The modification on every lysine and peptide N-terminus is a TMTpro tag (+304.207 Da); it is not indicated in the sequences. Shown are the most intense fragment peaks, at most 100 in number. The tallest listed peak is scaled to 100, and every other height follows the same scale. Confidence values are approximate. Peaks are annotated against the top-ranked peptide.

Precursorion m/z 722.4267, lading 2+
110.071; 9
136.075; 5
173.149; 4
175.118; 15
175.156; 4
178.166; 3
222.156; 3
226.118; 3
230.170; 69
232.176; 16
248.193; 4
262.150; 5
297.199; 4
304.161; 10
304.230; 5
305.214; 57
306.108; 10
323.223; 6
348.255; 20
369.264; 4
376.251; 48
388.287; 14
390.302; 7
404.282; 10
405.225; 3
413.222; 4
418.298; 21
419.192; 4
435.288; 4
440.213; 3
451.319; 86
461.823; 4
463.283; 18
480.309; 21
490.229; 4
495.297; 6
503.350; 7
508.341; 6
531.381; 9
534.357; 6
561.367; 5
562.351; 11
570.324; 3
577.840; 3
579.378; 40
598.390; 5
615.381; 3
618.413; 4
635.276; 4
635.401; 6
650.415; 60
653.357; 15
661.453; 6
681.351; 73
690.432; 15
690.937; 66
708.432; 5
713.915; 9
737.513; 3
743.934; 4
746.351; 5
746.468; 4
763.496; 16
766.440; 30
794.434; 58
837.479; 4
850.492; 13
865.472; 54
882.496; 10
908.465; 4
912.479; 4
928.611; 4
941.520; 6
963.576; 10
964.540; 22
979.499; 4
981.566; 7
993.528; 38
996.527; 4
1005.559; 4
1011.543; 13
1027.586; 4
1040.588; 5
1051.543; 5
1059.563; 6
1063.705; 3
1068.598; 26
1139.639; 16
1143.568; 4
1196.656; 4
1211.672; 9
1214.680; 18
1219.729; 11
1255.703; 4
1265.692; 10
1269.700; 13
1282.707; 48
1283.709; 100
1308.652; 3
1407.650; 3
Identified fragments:
whole tag	305.21
internal SW[Dioxidation]	306.11
a1	348.26
b1	376.25
internal SW[Dioxidation]I	419.19
a2	435.29
y1	451.32
b2	463.28
internal SW[Dioxidation]IA	490.23
y2-H2O	561.37
y2-NH3	562.35
y2	579.38
y3	650.42
a3	653.36
b3	681.35
parent-NH3 2+	713.92
y4-NH3	746.47
y4	763.50
a4	766.44
b4	794.43
a5	837.48
b5	865.47
y5-NH3	964.54
y5	981.57
b6	993.53
y6	1068.60
Proposed peptides:
1) ASW[Dioxidation]IAQK (confidence 0.90)
PTMs: dioxidation on W3; Mass error: +0.7 ppm; Intensity explained: 49%; Backbone bonds with an ion: 6 of 6; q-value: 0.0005; Protein: Di-N-acetylchitobiase (Ctbs, Q8R242); Species: Mus musculus; Precursor neutral mass: 1442.839 Da; Residues whose order the peaks leave open: none

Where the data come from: Taxon: Mus musculus. Conditions of this sample: strain: C57BL/6J; genotype: wild type; mixed in run: ages 6, 15, 24 and 30 months. The proteins were cleaved with trypsin. The data come from Orbitrap Fusion Lumos.